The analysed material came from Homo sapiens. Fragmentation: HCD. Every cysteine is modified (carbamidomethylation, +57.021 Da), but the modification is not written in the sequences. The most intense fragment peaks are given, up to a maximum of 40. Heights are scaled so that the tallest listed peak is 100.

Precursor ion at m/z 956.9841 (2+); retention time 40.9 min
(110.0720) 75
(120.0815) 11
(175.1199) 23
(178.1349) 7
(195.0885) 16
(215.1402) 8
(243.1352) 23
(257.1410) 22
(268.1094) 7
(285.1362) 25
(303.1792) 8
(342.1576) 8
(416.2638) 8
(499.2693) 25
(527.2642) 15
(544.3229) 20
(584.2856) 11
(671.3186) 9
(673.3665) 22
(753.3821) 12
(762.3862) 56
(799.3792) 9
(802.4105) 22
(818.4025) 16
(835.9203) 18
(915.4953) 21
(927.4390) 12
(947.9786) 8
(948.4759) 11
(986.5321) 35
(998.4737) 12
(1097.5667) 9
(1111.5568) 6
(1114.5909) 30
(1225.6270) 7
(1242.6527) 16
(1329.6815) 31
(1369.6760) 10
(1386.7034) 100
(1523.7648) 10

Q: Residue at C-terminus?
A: Arginine (R)

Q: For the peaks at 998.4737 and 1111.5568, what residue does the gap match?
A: Subtraction gives 113.0831, which matches the residue mass of leucine or isoleucine (L/I) (113.0841).

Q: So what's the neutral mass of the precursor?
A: 1911.954 Da, the result of (m/z minus 1.00728) times 2.

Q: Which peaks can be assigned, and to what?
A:
* 175.12 = y1
* 303.18 = y2
* 416.26 = y3
* 544.32 = y4
* 673.37 = y5
* 802.41 = y6
* 915.50 = y7
* 986.53 = y8
* 1114.59 = y9
* 1242.65 = y10
* 1329.68 = y11
* 1386.70 = y12
* 1523.76 = y13
* 762.39 = y13++
* 835.92 = y14++
* 243.14 = b2
* 527.26 = b4
* 584.29 = b5
* 671.32 = b6
* 799.38 = b7
* 927.44 = b8
* 998.47 = b9
* 1111.56 = b10
* 1097.57 = y9-NH3
* 1225.63 = y10-NH3
* 1369.68 = y12-NH3
* 753.38 = y13-H2O++
* 215.14 = a2
* 499.27 = a4
* 947.98 = parent-H2O++
* 948.48 = parent-NH3++
* 195.09 = int. HG
* 257.14 = int. FH-CO
* 285.14 = int. FH
* 342.16 = int. FHG
* 110.07 = immonium H
* 120.08 = immonium F

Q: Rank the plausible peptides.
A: LEFHGSQQALEEQLQR (99%)